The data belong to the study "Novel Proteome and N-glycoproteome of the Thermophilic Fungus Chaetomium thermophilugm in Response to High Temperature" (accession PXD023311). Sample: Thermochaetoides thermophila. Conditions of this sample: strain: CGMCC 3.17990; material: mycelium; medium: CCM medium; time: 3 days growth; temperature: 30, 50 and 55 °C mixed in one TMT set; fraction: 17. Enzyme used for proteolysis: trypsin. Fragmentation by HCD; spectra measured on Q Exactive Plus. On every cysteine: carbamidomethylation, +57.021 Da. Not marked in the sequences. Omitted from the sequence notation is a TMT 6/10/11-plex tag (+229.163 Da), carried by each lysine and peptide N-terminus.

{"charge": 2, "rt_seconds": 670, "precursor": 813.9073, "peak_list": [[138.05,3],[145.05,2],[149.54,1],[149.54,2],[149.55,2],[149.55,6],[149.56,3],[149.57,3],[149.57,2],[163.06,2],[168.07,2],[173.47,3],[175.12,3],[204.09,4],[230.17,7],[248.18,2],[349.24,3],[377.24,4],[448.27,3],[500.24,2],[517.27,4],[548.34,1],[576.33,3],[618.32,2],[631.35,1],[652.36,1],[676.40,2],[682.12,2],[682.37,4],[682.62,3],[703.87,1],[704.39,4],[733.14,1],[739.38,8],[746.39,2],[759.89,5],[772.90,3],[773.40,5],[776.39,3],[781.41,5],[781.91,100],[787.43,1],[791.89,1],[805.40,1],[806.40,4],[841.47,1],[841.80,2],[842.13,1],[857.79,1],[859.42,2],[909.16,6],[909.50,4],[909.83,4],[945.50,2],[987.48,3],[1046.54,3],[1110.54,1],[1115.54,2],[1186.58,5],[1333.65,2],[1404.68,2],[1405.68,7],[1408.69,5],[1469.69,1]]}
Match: FAQQM[Oxidation]GTTPSSAR [highly likely, 90%]
Explained intensity: 58%; From protein: RNA-binding protein VTS1 (CTHT_0027430, G0S749); Residues: 234-246; Taxon: Chaetomium thermophilum
Peak identities: y1 175.12 | intact tag 230.17 | a1 349.24 | b1 377.24 | b2 448.27 | y5-NH3 500.24 | y5 517.27 | a3 548.34 | b3 576.33 | y6 618.32 | a4 676.40 | b4 704.39 | y8 776.39 | parent-CH4SO++ 781.91 | b5-CH4SO 787.43 | parent-NH3++ 805.40 | y9-CH4SO 859.42 | b7-CH4SO 945.50 | y10-CH4SO 987.48 | b8-CH4SO 1046.54 | b8 1110.54 | y11-CH4SO 1115.54 | y12-CH4SO 1186.58